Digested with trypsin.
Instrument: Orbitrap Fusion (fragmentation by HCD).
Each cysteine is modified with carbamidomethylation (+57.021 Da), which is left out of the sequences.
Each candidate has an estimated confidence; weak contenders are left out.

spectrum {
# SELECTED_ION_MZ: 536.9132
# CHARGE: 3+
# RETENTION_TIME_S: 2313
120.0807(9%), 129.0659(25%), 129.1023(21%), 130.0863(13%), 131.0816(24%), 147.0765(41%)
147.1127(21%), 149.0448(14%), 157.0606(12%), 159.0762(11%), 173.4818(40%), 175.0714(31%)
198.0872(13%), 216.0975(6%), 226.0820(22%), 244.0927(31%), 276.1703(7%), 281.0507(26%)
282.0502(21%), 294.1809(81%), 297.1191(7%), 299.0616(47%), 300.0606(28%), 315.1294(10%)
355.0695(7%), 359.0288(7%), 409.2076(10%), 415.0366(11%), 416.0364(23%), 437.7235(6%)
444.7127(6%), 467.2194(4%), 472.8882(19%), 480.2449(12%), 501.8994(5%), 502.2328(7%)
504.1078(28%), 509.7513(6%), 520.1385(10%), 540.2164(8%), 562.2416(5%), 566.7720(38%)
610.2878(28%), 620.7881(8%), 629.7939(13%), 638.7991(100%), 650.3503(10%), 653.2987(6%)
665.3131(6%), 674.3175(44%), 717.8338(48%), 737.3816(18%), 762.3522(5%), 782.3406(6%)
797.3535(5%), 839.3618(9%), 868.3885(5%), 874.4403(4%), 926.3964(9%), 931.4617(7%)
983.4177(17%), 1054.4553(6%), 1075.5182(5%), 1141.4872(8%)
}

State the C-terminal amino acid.
Lysine, written K.

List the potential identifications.
SSSAGSGGSGHSGIADFK - 99%

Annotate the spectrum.
638.7991 is y14^2, 294.1809 is y2, 717.8338 is y16^2, 674.3175 is y15^2, 147.0765 is a2, 566.7720 is y12^2, 175.0714 is b2, 244.0927 is b3-18, 610.2878 is y13^2, 129.0659 is int AG, 131.0816 is int SA-28, 129.1023 is y1-18, 147.1127 is y1, 737.3816 is y7, 130.0863 is y1-17, 629.7939 is y14-18^2, 198.0872 is int SAG-18, 157.0606 is b2-18, 480.2449 is y4, 159.0762 is int SA, 315.1294 is b4-18, 650.3503 is y6, 409.2076 is y3, 120.0807 is imm. F, 276.1703 is y2-18, 931.4617 is y9, 509.7513 is y10^2, 216.0975 is int SAG, 437.7235 is y8^2, 665.3131 is y15-18^2, 1075.5182 is y11, 874.4403 is y8

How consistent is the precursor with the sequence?
Referenced to the computed m/z of 536.9131, the error is +0.1 ppm.

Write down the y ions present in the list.
y1, y2, y3, y4, y6, y7, y8, y9, y10, y11, y12, y13, y14, y15 and y16.

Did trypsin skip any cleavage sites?
Count: 0.

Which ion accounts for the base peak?
The annotation at m/z 638.7991 is y14^2, which stands for the last 14 residues (GSGGSGHSGIADFK), charge 2+.